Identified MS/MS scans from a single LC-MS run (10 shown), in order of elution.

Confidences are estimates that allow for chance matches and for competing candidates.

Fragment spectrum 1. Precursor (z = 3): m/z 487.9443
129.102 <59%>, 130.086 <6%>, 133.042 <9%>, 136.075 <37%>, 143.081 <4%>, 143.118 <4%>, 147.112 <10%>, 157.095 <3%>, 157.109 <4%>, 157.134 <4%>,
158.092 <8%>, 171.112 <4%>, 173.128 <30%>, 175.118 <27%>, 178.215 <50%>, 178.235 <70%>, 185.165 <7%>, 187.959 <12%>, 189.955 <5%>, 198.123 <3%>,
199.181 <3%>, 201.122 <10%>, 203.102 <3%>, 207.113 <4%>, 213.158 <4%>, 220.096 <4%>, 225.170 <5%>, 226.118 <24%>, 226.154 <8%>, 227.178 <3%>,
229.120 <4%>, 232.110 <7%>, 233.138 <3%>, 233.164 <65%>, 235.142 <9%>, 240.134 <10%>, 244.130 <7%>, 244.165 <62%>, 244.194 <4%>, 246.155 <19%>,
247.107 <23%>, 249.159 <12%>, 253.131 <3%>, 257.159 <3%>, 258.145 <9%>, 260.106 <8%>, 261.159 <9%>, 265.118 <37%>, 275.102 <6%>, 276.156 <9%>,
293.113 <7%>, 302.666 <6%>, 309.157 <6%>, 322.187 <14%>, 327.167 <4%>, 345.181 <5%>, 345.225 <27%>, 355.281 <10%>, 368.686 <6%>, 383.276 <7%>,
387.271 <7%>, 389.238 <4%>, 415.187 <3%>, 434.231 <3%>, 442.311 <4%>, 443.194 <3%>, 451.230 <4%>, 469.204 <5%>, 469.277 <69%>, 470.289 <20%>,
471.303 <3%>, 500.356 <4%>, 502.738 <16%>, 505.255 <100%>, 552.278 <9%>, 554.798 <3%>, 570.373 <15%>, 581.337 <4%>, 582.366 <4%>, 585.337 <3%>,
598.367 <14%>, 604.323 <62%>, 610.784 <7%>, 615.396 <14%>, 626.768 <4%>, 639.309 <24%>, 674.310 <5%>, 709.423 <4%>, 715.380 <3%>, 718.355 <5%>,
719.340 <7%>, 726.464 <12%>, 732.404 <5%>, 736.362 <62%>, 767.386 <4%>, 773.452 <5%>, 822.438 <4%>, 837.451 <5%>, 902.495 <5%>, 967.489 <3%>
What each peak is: y1 175.118, y2 322.187, y3 451.230, y3²⁺ 226.118, y4 552.278, y5 639.309, y6 736.362, y6²⁺ 368.686, b3 383.276, b5 598.367, b6 726.464, y1-H2O 157.109, y1-NH3 158.092, y6-H2O 718.355, y6-NH3 719.340, b5-NH3 581.337, a3 355.281, a5 570.373
Potential peptides: {"RLISQKPSTEFR": 0.99}
Mods: none | Calculated monoisotopic mass: 1460.8100 Da | Explained intensity: 19% | Neutral mass: 1460.811 Da

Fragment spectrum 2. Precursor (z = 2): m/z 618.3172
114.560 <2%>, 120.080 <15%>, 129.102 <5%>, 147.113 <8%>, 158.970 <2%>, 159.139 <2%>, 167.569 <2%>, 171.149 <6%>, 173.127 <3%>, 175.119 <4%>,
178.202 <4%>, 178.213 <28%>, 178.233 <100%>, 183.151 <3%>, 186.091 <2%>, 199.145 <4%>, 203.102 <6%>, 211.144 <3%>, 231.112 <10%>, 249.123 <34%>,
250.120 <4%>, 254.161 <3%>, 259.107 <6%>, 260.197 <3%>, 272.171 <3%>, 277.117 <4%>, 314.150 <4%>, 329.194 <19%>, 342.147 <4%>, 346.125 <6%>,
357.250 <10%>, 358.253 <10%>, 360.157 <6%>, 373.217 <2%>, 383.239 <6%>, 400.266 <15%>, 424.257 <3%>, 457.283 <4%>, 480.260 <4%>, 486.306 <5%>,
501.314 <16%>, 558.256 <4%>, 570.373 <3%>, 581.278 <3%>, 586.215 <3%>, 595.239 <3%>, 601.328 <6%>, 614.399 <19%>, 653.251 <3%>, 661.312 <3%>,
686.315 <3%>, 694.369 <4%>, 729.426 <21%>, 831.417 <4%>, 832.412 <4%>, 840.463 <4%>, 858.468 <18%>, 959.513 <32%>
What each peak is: y1 147.113, y3 400.266, y4 501.314, y5 614.399, y6 729.426, y7 858.468, y8 959.513, y8²⁺ 480.260, b2 277.117, y1-H2O 129.102, y3-NH3 383.239, y7-H2O 840.463, b2-H2O 259.107, b3-H2O 360.157, a2 249.123, PR internal 254.161, TED internal 346.125, F immonium 120.080
Potential peptides: {"EFTEDLTPRK": 0.99}
Mods: none | Calculated monoisotopic mass: 1234.6194 Da | Explained intensity: 43% | Neutral mass: 1234.620 Da

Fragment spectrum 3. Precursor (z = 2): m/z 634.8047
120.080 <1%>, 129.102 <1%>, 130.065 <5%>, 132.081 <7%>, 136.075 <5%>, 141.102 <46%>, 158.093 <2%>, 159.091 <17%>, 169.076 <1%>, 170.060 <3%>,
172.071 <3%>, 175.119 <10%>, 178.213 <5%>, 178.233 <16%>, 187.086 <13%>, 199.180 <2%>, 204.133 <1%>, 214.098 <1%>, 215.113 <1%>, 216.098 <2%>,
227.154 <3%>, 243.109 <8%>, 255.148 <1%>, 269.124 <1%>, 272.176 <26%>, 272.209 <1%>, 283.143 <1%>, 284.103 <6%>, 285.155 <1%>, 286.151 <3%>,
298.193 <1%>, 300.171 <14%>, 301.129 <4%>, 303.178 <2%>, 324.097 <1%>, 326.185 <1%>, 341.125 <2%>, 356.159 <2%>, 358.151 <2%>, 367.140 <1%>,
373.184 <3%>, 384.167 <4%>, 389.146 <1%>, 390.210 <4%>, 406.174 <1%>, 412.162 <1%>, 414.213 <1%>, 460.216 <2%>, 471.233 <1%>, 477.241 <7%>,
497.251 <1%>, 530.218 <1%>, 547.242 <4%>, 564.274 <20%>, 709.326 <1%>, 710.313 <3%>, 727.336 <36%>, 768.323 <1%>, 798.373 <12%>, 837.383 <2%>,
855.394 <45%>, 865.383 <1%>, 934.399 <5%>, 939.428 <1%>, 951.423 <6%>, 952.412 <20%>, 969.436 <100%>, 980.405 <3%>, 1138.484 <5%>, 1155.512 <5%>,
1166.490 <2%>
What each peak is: y1 175.119, y2 303.178, y3 390.210, y4 477.241, y5 564.274, y6 727.336, y7 798.373, y8 855.394, y9 969.436, y10 1155.512, b2 300.171, b3 414.213, b4 471.233, y1-NH3 158.093, y2-NH3 286.151, y3-NH3 373.184, y4-NH3 460.216, y5-NH3 547.242, y6-H2O 709.326, y6-NH3 710.313, y8-H2O 837.383, y9-H2O 951.423, y9-NH3 952.412, y10-NH3 1138.484, a2 272.176, NG internal 172.071, SQ internal 216.098, NGA internal 243.109, WN internal 301.129, WNG internal 358.151, NGAY internal 406.174, Y immonium 136.075, W immonium 159.091
Potential peptides: {"LWNGAYSSSQR": 0.99}
Mods: none | Calculated monoisotopic mass: 1267.5945 Da | Explained intensity: 72% | Neutral mass: 1267.595 Da

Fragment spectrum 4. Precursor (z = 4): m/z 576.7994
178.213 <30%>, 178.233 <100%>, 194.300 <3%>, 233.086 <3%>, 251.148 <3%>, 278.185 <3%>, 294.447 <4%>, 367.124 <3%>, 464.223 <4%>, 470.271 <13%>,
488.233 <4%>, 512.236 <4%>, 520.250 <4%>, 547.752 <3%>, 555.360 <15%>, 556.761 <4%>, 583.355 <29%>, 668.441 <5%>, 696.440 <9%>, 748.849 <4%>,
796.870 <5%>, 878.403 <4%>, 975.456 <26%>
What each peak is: y4 512.236, y8 878.403, y9 975.456, y9²⁺ 488.233, y10²⁺ 556.761, b4 470.271, b5 583.355, b6 696.440, y10-H2O²⁺ 547.752, a5 555.360, PGATH internal 464.223
Potential peptides: {"LREAIINGPDIHPGATHYSDK": 0.90}
Mods: none | Calculated monoisotopic mass: 2303.1658 Da | Explained intensity: 41% | Neutral mass: 2303.168 Da

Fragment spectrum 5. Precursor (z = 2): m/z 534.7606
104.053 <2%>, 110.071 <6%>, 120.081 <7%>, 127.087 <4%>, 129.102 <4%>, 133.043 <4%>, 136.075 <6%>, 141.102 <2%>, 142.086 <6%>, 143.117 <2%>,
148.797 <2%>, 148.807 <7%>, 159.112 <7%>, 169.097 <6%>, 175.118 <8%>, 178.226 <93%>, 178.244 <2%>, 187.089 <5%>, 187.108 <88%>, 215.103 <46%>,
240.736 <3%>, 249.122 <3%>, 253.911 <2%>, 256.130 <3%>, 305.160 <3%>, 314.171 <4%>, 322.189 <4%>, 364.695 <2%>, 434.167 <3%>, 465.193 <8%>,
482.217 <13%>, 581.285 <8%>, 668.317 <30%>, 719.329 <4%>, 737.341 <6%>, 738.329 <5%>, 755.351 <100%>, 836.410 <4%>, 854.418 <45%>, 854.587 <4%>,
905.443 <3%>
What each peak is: y1 175.118, y2 322.189, y3 482.217, y4 581.285, y5 668.317, y6 755.351, y7 854.418, b2 215.103, b3 314.171, y2-NH3 305.160, y3-NH3 465.193, y6-H2O 737.341, y6-NH3 738.329, y7-H2O 836.410, a2 187.108, SSVC[Carbamidomethyl] internal 434.167, F immonium 120.081, C(cam) immonium 133.043
Potential peptides: {"DVVSSVC[Carbamidomethyl]FR": 0.99}
Mods: carbamidomethylation on C7 | Calculated monoisotopic mass: 1067.5070 Da | Explained intensity: 68% | Neutral mass: 1067.507 Da

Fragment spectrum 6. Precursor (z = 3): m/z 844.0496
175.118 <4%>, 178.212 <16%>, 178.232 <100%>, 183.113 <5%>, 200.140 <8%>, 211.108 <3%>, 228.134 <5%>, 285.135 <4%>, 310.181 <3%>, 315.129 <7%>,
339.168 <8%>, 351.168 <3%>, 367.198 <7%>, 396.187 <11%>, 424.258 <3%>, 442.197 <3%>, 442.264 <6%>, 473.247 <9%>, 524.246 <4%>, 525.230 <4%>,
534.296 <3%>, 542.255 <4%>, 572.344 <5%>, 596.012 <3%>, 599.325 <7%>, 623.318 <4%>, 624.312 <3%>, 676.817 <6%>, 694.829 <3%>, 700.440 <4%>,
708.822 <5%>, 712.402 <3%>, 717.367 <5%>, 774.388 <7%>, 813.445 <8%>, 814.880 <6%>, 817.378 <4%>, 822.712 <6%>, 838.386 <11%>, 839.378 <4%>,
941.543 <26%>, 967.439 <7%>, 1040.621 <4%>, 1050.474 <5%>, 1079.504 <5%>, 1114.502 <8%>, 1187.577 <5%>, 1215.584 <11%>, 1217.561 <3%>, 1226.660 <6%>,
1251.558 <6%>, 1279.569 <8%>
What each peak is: y2 310.181, y3 367.198, y7 838.386, y8 967.439, y9 1114.502, y10 1251.558, b4 473.247, b6 717.367, b7 774.388, b12 1279.569, b13²⁺ 708.822, prec-CH4SO³⁺ 822.712
Potential peptides: {"RTSQPFGM[Oxidation]TAGEHFELNEDGYK": 0.90}
Mods: oxidation on M8 | Calculated monoisotopic mass: 2529.1231 Da | Explained intensity: 20% | Neutral mass: 2529.127 Da

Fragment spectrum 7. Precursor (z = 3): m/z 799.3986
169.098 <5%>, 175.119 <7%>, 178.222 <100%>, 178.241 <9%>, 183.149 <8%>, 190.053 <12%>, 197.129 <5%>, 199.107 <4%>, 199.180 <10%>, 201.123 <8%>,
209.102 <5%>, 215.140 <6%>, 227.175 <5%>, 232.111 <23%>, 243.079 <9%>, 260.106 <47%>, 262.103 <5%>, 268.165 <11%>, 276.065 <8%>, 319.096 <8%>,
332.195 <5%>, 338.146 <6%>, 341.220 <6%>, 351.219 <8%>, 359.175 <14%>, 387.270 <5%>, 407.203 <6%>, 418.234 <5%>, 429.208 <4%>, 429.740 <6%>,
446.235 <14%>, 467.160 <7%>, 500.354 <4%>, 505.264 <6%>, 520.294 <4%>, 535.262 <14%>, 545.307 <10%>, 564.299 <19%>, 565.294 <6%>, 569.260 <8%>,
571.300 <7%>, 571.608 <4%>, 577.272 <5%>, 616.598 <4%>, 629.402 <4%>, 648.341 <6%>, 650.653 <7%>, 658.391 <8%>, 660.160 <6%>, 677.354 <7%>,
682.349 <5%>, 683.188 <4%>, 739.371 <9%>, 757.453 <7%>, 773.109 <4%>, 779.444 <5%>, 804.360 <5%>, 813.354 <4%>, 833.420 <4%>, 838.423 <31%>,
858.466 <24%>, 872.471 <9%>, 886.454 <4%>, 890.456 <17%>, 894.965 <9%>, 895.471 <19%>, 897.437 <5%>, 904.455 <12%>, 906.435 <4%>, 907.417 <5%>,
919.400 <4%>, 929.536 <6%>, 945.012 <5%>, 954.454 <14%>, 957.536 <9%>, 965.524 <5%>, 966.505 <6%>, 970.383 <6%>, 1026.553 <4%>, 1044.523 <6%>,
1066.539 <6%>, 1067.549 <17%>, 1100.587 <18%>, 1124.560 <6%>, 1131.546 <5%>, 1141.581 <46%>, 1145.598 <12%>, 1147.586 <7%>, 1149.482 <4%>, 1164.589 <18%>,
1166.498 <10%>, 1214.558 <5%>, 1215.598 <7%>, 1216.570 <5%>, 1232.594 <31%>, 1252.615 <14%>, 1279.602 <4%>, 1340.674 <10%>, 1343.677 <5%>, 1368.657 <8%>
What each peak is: y5 569.260, y6 682.349, y8 897.437, y9 954.454, y10 1067.549, y11 1164.589, y12 1279.602, b7 858.466, b7²⁺ 429.740, b8 957.536, b10 1232.594, y5-CH4SO 505.264, y9-CH4SO 890.456, y11-NH3 1147.586, a8 929.536
Potential peptides: {"RKTETIEVC[Carbamidomethyl]DPLGNTLSTSM[Oxidation]K": 0.90}
Mods: carbamidomethylation on C9 and oxidation on M20 | Calculated monoisotopic mass: 2395.1723 Da | Explained intensity: 18% | Neutral mass: 2395.174 Da

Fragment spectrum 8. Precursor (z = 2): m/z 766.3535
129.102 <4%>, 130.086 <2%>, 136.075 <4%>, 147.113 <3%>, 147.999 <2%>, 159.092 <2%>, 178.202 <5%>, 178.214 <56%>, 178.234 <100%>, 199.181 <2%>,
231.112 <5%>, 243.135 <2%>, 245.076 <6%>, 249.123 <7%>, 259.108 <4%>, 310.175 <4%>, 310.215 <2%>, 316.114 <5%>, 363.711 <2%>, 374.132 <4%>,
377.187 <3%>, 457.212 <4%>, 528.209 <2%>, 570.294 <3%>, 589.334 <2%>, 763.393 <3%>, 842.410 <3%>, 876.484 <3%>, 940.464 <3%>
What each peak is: y1 147.113, y2 310.175, y3 457.212, y4 570.294, y1-H2O 129.102, y1-NH3 130.086, y6-CH4SO 763.393, y7-CH4SO 876.484, b2-H2O 259.108, b3-H2O 374.132, a2 249.123, Y immonium 136.075
Potential peptides: {"EFDEALEQLM[Oxidation]YK": 0.90}
Mods: oxidation on M10 | Calculated monoisotopic mass: 1530.6912 Da | Explained intensity: 18% | Neutral mass: 1530.692 Da

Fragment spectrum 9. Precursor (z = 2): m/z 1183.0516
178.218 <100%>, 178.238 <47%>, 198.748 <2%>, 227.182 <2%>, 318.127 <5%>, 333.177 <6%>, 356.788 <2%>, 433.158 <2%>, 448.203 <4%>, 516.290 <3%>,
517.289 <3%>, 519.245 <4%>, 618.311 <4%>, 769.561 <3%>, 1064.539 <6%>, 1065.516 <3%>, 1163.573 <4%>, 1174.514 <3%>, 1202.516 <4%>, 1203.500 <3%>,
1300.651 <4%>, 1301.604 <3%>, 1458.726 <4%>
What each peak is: y3 333.177, y4 448.203, y5 519.245, y6 618.311, y10 1064.539, y11 1163.573, y12 1300.651, y14 1458.726, b3 318.127, b11 1202.516, prec-NH3²⁺ 1174.514
Potential peptides: {"TDTVDNNFSAHVAFLDVADGEK": 0.90}
Mods: none | Calculated monoisotopic mass: 2364.0870 Da | Explained intensity: 22% | Neutral mass: 2364.089 Da

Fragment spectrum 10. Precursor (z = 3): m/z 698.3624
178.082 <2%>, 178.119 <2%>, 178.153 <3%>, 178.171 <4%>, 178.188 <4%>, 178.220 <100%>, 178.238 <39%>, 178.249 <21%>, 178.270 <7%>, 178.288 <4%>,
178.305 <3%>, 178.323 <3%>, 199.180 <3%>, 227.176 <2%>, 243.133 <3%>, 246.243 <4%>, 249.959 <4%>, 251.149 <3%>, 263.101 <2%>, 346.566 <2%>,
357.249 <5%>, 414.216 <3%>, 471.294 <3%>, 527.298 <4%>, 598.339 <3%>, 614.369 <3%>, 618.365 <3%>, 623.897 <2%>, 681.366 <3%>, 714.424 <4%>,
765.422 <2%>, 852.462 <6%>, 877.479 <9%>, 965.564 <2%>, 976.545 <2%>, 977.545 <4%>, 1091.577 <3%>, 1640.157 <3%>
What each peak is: y3 357.249, y4 471.294, y5 618.365, y6 765.422, y7 852.462, y8 965.564, b2 251.149, b3 414.216, b4 527.298, b5 598.339, b6-H2O 681.366
Potential peptides: {"HLYIATNEGELSFFNPLK": 0.90}
Mods: none | Calculated monoisotopic mass: 2092.0629 Da | Explained intensity: 13% | Neutral mass: 2092.065 Da

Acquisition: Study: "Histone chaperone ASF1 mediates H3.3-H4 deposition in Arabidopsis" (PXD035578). Organism(s): Arabidopsis thaliana. Recorded for this sample: strain: Col-0; method: IP-MS, 140 min gradient, Orbitrap. Protease used: trypsin. The fragmentation method was HCD.